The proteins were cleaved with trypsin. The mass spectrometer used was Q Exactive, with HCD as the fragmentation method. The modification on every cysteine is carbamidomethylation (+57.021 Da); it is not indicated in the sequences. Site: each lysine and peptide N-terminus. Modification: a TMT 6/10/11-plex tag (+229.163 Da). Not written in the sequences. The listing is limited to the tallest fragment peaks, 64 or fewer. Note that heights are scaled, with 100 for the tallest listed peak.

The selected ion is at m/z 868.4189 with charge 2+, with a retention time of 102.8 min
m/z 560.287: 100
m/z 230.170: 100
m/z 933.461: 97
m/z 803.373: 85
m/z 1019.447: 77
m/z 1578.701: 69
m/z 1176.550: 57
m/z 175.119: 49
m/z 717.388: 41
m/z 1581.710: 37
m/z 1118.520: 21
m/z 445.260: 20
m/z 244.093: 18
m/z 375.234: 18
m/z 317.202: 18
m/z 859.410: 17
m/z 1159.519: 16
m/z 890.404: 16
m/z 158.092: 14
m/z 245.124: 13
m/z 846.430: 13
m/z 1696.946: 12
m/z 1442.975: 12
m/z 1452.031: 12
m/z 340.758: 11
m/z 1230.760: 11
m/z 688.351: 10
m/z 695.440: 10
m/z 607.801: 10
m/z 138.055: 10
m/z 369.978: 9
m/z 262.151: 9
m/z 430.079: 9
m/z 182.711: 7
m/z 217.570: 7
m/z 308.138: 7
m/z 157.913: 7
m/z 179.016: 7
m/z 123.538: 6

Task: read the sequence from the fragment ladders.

Precursor (2+) at m/z 868.4189: neutral mass 1734.823 Da.

y-ion series, C-terminus onward, starting at 19.018 (water plus a proton):
y1 175.119: +156.101 = R
y2 262.151: +87.032 = S
y3 375.234: +113.083 = L/I
y? 717.388: +342.154 = unidentified residues
y? 846.430: +129.042 = E
y? 933.461: +87.031 = S
y? 1176.550: +243.089 = a gap that fits D + Q, or E + N, or G + W (order open)
Last y ion to MH+: 559.28 = unidentified residues

b series, N-terminal residue first, counted from a proton (1.007):
b1 317.202: +316.195 = S with the terminal +229.16
b2 445.260: +128.058 = Q
b3 560.287: +115.027 = D
b4 688.351: +128.064 = Q
b5 803.373: +115.022 = D
b6 890.404: +87.031 = S
b7 1019.447: +129.043 = E
b8 1118.520: +99.073 = V

Given the precursor mass, the b ion at 1118.520 and the y ion at 375.234 break bonds that are 243.08 apart: a gap that fits D + Q, or E + N, or G + W (order open)

From these steps alone: SQDQDSEV(243.08 Da)LSR. Leu and Ile weigh the same, so both are written L.

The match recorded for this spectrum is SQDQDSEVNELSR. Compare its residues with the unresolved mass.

The gap of 243.08 is NE, calculated 243.086.
Whole peptide: calculated 1734.822 Da, measured 1734.823.

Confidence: 99%
Fragment assignments:
mz,ion
158.092,y1-NH3
175.119,y1
230.170,tag ion
244.093,internal QD
245.124,y2-NH3
262.151,y2
317.202,b1
375.234,y3
445.260,b2
560.287,b3
688.351,b4
717.388,y6
803.373,b5
846.430,y7
859.410,parent-H2O 2+
890.404,b6
933.461,y8
1019.447,b7
1118.520,b8
1159.519,y10-NH3
1176.550,y10